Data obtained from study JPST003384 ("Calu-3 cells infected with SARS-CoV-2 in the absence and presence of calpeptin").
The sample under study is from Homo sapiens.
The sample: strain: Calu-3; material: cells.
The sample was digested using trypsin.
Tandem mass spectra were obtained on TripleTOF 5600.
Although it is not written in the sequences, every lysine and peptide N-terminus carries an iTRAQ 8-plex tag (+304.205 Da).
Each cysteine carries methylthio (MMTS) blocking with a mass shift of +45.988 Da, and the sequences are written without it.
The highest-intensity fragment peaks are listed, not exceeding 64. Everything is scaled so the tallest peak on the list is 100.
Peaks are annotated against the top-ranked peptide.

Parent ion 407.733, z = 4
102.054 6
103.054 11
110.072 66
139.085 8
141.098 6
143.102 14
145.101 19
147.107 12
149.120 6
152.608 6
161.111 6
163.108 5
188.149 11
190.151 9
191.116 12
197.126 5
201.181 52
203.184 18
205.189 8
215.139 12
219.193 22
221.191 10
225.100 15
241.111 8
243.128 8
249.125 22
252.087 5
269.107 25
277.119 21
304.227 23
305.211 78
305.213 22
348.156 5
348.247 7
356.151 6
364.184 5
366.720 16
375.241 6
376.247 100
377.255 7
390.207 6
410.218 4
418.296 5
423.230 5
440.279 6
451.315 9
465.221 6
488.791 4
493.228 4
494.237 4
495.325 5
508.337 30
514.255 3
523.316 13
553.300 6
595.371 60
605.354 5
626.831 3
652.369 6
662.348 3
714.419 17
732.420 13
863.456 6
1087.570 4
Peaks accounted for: [(451.32, "y1 +K"), (508.34, "y2 +G"), (595.37, "y3 +S"), (732.42, "y4 +H"), (366.72, "y4++"), (863.46, "y5 +M"), (488.79, "y6++ +L"), (553.30, "y7++ +E"), (626.83, "y8++ +F"), (376.25, "b1 +A"), (523.32, "b2 +F"), (652.37, "b3 +E"), (714.42, "y4-H2O"), (423.23, "y5-H2O++"), (1087.57, "y7-H2O"), (495.33, "a2"), (102.05, "imm(E)"), (110.07, "imm(H)"), (305.21, "intact tag")]
Peptide matches:
* AFELMHSGK, probability 99%
Mods: only the fixed ones
Elemental formula: C59[13C]14H118N18[15N]2O19S
Monoisotopic mass: 1626.9013 Da
Cleavages seen: 8 of 8
Species: Homo sapiens
Neutral mass: 1626.903 Da